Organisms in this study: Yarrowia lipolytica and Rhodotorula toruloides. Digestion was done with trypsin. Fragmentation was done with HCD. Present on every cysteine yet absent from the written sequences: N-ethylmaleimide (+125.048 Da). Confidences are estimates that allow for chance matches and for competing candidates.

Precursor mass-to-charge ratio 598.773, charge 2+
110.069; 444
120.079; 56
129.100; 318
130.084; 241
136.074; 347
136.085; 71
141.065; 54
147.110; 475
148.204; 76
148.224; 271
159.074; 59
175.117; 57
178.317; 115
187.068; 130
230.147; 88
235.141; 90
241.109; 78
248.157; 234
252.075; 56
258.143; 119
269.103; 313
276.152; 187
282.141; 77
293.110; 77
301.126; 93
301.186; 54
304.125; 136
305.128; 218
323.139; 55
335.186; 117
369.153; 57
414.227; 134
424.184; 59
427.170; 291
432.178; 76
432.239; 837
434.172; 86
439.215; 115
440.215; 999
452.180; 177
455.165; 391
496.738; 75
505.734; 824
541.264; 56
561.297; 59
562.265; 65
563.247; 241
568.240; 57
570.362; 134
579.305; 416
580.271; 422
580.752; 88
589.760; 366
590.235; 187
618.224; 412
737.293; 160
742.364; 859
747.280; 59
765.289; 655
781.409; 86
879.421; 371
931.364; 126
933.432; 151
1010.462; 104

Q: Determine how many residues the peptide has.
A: It has 10 residues.

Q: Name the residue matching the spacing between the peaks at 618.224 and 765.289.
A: The separation is 147.065, consistent with phenylalanine (F) at residue mass 147.068.

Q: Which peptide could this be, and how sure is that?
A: ADMHYFPSTK 99%

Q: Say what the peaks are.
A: 110.069 -> H immonium, 120.079 -> F immonium, 129.100 -> y(1)-H2O, 130.084 -> y(1)-NH3, 136.074 -> Y immonium, 147.110 -> y(1), 159.074 -> a(2), 187.068 -> b(2), 230.147 -> y(2)-H2O, 241.109 -> internal MH-CO, 248.157 -> y(2), 269.103 -> internal MH, 301.126 -> internal HY, 335.186 -> y(3), 414.227 -> y(4)-H2O, 427.170 -> a(4), 432.239 -> y(4), 440.215 -> y(7)^2, 455.165 -> b(4), 505.734 -> y(8)^2, 561.297 -> y(5)-H2O, 563.247 -> y(9)^2, 579.305 -> y(5), 589.760 -> prec-H2O^2, 618.224 -> b(5), 737.293 -> a(6), 742.364 -> y(6), 747.280 -> b(6)-H2O, 765.289 -> b(6), 879.421 -> y(7), 931.364 -> b(8)-H2O, 1010.462 -> y(8)